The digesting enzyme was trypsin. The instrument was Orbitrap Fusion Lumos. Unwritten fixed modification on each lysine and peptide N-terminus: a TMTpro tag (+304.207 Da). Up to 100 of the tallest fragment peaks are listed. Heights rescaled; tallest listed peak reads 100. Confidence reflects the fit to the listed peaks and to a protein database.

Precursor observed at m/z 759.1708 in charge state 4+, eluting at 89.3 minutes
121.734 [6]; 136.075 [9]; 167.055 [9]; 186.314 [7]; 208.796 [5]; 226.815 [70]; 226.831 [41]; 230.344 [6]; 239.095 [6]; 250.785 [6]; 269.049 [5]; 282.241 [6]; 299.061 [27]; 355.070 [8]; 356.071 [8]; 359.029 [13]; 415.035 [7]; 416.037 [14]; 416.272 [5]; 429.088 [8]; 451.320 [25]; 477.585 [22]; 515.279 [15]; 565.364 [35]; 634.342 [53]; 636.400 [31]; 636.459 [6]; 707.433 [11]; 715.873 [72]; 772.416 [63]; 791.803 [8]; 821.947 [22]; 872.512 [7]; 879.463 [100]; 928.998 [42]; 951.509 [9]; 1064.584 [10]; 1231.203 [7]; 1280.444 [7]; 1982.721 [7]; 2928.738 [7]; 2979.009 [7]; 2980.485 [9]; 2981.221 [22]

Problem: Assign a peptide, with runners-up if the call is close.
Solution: KDEDGNYLVDVILDEAANK, probability 99%

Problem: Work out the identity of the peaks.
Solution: {"136.075": "immonium Y", "451.320": "y1+", "565.364": "y2+", "634.342": "b6++", "636.400": "y3+", "707.433": "y4+", "715.873": "b7++", "772.416": "b8++", "821.947": "b9++", "879.463": "b10++", "928.998": "b11++", "951.509": "y6+", "1064.584": "y7+"}

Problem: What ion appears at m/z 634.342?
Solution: m/z 634.342 is identified as b6++, representing the first 6 residues (KDEDGN), charge 2+.